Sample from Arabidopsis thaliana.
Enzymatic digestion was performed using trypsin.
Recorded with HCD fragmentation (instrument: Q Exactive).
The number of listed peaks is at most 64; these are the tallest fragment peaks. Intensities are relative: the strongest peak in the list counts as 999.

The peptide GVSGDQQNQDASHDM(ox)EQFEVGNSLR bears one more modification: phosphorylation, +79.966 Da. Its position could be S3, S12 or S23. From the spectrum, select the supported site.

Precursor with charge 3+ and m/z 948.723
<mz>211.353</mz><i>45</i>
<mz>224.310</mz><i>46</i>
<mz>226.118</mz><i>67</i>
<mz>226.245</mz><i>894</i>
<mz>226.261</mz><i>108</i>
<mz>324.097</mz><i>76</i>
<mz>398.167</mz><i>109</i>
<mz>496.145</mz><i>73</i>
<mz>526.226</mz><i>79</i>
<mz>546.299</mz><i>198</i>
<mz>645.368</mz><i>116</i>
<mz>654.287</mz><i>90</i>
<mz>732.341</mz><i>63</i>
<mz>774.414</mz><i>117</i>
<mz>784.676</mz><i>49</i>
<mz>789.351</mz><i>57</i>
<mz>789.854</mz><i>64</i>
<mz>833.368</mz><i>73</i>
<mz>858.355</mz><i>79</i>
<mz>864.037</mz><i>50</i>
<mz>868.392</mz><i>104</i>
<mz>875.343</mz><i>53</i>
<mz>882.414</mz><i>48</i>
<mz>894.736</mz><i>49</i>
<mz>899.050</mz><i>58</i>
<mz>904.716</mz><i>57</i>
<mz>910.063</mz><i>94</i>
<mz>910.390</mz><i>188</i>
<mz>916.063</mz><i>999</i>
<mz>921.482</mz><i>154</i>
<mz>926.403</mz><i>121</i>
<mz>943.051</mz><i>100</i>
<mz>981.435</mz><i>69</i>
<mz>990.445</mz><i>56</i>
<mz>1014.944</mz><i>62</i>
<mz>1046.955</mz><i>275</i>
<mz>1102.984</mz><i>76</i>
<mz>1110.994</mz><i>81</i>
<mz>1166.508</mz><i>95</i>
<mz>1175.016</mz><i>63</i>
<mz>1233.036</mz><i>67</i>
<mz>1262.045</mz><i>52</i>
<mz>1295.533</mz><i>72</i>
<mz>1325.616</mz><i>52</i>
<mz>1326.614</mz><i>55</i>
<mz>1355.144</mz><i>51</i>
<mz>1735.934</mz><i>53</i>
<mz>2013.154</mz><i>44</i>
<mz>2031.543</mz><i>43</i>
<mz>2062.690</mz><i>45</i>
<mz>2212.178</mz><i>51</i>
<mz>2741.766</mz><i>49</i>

S3 is the modified position, so the peptide reads GVS(ph)GDQQNQDASHDM(ox)EQFEVGNSLR. A modification at S3 accounts for y15++ at 868.392, y18++ at 1046.955 and y19++ at 1110.994, whereas one at S12 does not. Placement on S3 fits y5 at 546.299, y8 at 921.482 and y18++ at 1046.955; placement on S23 does not.

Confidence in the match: 99%
Annotation: {"b3-H3PO4": 226.118, "b3": 324.097, "b5-H3PO4": 398.167, "b5": 496.145, "b6-H3PO4": 526.226, "y5": 546.299, "y6": 645.368, "b7-H3PO4": 654.287, "y7": 774.414, "y13++": 789.351, "y13++ iso1": 789.854, "y15++": 868.392, "precursor-H3PO4+++": 916.063, "y8": 921.482, "precursor-NH3+++": 943.051, "y18++": 1046.955, "y19++": 1110.994, "y20-NH3++": 1166.508, "y20++": 1175.016, "y11": 1325.616, "y11 iso1": 1326.614}